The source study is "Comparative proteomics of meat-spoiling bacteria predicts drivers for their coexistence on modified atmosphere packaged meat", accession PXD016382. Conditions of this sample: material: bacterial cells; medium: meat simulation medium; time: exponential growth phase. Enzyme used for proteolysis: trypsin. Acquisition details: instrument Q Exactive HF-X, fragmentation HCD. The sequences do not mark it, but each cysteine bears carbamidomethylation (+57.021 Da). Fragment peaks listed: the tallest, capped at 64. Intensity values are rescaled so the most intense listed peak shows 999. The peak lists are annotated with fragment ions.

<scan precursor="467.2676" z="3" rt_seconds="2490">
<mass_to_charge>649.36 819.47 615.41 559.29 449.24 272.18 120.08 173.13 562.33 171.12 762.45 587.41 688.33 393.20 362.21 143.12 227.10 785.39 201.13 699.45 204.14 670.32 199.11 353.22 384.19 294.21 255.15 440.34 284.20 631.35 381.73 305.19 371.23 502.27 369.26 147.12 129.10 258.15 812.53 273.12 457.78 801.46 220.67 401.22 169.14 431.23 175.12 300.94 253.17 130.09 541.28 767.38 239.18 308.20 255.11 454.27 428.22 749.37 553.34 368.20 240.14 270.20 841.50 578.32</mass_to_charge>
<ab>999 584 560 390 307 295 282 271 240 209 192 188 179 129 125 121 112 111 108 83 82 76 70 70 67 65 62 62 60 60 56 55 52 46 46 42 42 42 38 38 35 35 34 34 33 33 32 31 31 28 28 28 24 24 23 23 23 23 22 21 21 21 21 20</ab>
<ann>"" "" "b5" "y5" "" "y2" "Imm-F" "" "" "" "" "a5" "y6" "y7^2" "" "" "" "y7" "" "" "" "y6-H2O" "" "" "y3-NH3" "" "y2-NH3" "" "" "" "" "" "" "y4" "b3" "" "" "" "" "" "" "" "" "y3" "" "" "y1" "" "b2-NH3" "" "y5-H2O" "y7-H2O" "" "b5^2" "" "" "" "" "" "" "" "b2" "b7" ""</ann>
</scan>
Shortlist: {"IRVVFPEGTEPR": "high, 99%"}
Modified residues: none
Formula: C63H102N18O18
Precursor error: +13.6 ppm
Intensity explained: 36%
Cleavages seen: 9 of 11
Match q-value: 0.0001
Protein: Phosphate acetyltransferase (pta, A0A2R8A322)
Location: 16-27
Protein's organism: Carnobacterium divergens
Another precursor seems to contribute: LGISLSGTGK, charge 2, m/z 466.78; its peaks: y1 147.12, b2 171.12, y2 204.14, b3 284.20, y3 305.19, y4 362.21, b4 371.23, y5 449.24, y6 562.33, y7 649.36, y8 762.45, y9 819.47